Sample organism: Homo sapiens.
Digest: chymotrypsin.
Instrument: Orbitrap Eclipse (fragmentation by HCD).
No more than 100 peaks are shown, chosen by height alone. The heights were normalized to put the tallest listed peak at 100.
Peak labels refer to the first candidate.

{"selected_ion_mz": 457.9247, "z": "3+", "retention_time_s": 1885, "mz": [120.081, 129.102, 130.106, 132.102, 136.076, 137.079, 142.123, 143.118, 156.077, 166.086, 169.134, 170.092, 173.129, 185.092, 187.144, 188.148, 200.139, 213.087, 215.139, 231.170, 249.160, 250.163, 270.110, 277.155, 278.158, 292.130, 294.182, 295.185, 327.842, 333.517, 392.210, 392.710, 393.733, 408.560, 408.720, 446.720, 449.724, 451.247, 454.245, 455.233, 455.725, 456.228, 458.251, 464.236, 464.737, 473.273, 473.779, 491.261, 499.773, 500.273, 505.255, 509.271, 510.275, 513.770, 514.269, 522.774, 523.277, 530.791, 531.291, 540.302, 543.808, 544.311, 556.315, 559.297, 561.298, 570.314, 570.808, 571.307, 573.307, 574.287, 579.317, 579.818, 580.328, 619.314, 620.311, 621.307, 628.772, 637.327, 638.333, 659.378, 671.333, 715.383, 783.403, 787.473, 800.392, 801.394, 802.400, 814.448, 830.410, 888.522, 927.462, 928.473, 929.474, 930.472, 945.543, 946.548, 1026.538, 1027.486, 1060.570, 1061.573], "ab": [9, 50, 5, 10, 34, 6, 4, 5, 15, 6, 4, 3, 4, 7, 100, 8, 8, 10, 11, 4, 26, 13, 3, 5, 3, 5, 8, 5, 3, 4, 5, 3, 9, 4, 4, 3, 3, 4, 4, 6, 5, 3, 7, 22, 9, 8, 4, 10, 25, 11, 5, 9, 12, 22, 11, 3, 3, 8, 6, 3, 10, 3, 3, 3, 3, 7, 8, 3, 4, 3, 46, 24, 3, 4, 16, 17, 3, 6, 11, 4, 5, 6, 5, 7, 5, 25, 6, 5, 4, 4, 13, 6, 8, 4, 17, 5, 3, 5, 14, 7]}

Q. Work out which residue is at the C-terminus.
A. Leucine or isoleucine, symbol L/I.

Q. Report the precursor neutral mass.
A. M = (m/z − 1.00728) × 3 = 1370.752 Da.

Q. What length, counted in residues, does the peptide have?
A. Residues: 13.

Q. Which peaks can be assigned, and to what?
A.
* 132.102 = y1
* 231.170 = y2
* 659.378 = y6
* 787.473 = y7
* 888.522 = y8
* 945.543 = y9
* 473.273 = y9^2
* 1060.570 = y10
* 530.791 = y10^2
* 579.317 = y11^2
* 215.139 = b2
* 570.314 = y11-H2O^2
* 570.808 = y11-NH3^2
* 294.182 = b3-H2O
* 187.144 = a2
* 270.110 = int PDG
* 188.148 = a2+i
* 473.779 = y9^2+i
* 531.291 = y10^2+i
* 571.307 = y11-NH3^2+i
* 579.818 = y11^2+i
* 946.548 = y9+i
* 1061.573 = y10+i

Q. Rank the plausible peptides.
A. TLPDGTKRSGQVL (prob. 0.99)

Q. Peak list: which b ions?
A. b2.

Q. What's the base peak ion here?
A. Ion: a2. m/z: 187.144. Corresponds to the first 2 residues (TL), charge 1+, minus CO.

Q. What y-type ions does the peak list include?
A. y1, y2, y6, y7, y8, y9, y10 and y11.